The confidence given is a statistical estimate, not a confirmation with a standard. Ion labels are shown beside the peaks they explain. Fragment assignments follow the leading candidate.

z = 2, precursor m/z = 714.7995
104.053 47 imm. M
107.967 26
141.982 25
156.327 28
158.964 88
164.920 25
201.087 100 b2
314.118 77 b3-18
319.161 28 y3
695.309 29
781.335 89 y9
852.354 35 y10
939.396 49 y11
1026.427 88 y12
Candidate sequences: {"EAMASSASSSGGSN(deam)GK": "80%"}
Measured neutral mass: 1427.584 Da

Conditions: Taxon: Saccharomyces cerevisiae. Sample conditions: material: whole cell lysate, affinity pulldown eluate; medium: YPD; time: mid-exponential phase. Proteolysis: trypsin. Note that the instrument was Q Exactive.